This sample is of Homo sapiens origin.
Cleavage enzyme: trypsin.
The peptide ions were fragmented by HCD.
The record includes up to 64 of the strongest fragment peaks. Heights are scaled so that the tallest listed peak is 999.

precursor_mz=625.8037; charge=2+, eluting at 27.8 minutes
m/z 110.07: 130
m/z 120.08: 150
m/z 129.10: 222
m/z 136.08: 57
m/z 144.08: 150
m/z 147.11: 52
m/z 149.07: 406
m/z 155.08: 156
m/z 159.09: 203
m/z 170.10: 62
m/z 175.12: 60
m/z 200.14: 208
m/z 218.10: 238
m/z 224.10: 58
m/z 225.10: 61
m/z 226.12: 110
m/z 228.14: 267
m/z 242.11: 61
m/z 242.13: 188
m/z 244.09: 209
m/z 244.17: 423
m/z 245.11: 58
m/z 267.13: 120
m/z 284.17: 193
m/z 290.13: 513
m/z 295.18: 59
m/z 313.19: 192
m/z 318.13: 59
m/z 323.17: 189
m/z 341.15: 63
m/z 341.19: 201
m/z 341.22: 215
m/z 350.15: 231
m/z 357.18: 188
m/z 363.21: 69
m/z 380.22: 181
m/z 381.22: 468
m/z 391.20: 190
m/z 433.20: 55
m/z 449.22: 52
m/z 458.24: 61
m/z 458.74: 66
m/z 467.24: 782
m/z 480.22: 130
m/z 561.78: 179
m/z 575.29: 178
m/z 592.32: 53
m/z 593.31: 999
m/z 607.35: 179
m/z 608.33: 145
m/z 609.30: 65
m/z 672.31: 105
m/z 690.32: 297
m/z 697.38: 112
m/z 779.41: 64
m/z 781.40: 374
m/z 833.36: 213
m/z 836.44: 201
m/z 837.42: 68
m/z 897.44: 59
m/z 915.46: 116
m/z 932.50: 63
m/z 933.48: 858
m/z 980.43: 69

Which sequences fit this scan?
WMPGSVPN[+0.9840]HPK
Posterior probability: 99%

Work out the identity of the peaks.
  110.07 imm. H
  129.10 y1-H2O+
  147.11 y1+
  155.08 PG internal
  159.09 imm. W
  244.17 y2+
  290.13 a2+
  318.13 b2+
  350.15 PN[+0.9840]H internal
  363.21 y3-H2O+
  381.22 y3+
  458.24 y9-H2O++
  467.24 y9++
  593.31 y5+
  779.41 y7+
  836.44 y8+
  915.46 y9-H2O+
  933.48 y9+

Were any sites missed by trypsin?
Zero.

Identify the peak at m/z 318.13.
m/z 318.13 is assigned as b2+, that is, the first 2 residues (WM), charge 1+.

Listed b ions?
b2.

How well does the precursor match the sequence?
The theoretical value, m/z 625.8030, yields a relative error of +1.2 ppm.